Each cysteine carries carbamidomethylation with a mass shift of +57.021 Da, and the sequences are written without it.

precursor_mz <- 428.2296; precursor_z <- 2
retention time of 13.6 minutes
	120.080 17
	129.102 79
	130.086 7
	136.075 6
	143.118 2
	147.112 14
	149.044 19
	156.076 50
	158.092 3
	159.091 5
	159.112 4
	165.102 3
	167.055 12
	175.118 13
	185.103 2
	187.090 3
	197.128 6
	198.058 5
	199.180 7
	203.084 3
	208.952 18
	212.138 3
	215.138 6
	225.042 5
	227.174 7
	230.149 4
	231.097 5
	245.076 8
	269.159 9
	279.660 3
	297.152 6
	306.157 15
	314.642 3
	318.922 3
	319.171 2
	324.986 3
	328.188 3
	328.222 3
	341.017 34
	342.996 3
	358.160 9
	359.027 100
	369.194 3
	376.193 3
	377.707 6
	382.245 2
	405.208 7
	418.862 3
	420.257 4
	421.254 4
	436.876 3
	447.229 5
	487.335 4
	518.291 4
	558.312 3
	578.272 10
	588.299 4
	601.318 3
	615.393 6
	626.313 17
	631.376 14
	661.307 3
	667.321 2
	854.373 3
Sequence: TKDELLH
Estimated probability: 95%
Elemental formula: C37H62N10O13 | Theoretical neutral mass: 854.4498 Da | Mass error: -6.0 ppm | Share of listed intensity explained: 15% | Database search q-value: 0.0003 | Protein match: Titin (Ttn, A2ASS6) | Protein positions: 2040-2046 | Species: Mus musculus
Peak assignments:
y1: 156.08
b2-H2O: 212.14
b2: 230.15
y2: 269.16
y6-NH3++: 369.19
y6++: 377.71
y3: 382.25
y5: 626.31

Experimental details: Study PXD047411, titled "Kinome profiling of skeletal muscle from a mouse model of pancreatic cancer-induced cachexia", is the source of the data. The biological source of the sample is Mus musculus. The study examines how pancreatic cancer-induced cachexia changes the active kinome of skeletal muscle. Mice received orthotopic pancreatic cancer cells or a sham surgery. Quadriceps muscle was collected when tumour-bearing mice showed cachexia and was profiled by kinase inhibitor bead enrichment and LC-MS/MS. Conditions of this sample: strain: C57BL/6J; material: quadriceps muscle; extract: multiplexed kinase inhibitor bead enrichment. Cleaved with trypsin. Acquired on Q Exactive HF with HCD.